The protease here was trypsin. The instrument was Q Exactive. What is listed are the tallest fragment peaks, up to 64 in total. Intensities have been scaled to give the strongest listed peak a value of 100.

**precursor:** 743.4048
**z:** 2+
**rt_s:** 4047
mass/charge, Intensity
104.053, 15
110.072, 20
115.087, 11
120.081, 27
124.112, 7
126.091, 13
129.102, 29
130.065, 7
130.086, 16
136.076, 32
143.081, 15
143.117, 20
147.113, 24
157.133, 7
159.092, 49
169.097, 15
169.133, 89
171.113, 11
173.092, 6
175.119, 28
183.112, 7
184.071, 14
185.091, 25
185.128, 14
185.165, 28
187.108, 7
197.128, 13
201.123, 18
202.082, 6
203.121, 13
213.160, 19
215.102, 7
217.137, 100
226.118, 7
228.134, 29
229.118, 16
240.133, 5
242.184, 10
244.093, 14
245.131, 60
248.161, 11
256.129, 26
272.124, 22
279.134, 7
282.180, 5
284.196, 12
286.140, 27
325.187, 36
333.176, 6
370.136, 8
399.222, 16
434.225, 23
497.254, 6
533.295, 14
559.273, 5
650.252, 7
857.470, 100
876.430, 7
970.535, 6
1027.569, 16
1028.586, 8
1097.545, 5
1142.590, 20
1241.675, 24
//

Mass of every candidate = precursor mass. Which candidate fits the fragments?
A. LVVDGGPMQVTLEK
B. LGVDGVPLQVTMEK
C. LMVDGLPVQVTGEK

Choice C (LMVDGLPVQVTGEK). Number of matched b and y ions: 3 for A, 2 for B and 9 for C.

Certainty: confident
Fragment ions: 147.113 y1, 333.176 y3, 434.225 y4, 533.295 y5, 857.470 y8, 1027.569 y10, 1142.590 y11, 1241.675 y12, 245.131 b2, 129.102 y1-H2O, 130.086 y1-NH3, 217.137 a2, 272.124 internal VDG, 286.140 internal DGL, 325.187 internal PVQ, 104.053 imm. M